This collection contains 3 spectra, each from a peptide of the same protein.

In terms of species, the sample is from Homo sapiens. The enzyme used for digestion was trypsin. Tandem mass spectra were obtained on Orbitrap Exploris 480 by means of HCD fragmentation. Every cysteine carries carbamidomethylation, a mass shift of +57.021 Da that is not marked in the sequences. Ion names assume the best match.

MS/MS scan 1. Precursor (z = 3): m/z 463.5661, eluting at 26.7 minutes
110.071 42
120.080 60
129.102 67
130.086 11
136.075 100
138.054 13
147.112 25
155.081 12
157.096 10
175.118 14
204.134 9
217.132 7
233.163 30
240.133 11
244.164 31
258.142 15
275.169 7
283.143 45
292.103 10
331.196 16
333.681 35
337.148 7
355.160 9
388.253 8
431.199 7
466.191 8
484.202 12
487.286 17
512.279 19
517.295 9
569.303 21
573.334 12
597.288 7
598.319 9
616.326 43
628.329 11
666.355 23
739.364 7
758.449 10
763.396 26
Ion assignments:
147.112,y1+ +K
275.169,y2+ +Q
388.253,y3+ +L
517.295,y4+ +E
258.142,b2+ +EK
129.102,y1-H2O+
130.086,y1-NH3+
628.329,y5-NH3+
240.133,b2-H2O+
355.160,b3-H2O+
484.202,b4-H2O+
597.288,b5-H2O+
Candidate: EKDELEQELQK, very strong, 99%

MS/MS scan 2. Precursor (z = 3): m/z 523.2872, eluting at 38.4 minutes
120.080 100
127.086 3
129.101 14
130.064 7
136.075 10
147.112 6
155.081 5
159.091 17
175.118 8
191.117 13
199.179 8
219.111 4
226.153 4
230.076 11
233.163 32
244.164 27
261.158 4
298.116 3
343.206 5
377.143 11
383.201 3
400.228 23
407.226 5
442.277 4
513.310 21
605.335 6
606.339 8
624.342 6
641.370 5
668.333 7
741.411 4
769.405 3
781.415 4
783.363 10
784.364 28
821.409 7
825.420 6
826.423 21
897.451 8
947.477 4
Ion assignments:
175.118,y1+ +R
343.206,y3+ +PA
400.228,y4+ +G
513.310,y5+ +L
641.370,y6+ +Q
741.411,b6+
383.201,y4-NH3+
624.342,y6-NH3+
159.091,immonium W
Candidate: LKEQLEWQLGPAR, very strong, 99%

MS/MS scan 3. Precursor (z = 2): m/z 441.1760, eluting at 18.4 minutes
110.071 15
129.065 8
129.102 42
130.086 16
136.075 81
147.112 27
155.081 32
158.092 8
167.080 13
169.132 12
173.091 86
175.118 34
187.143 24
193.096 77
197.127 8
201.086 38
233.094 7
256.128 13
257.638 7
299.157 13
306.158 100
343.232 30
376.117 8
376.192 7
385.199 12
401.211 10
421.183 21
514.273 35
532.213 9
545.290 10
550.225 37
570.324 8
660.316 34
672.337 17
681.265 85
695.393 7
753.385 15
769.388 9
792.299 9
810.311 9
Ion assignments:
175.118,y1+ +R
306.158,y2+ +M
421.183,y3+ +D
550.225,y4+ +E
681.265,y5+ +M
810.311,y6+ +E
201.086,b2+ +AE
158.092,y1-NH3+
532.213,y4-H2O+
792.299,y6-H2O+
173.091,a2+
376.117,int MED
Candidate: AEMEDMR, very strong, 99%

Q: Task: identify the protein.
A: Microtubule cross-linking factor 1 (MTCL1, Q9Y4B5).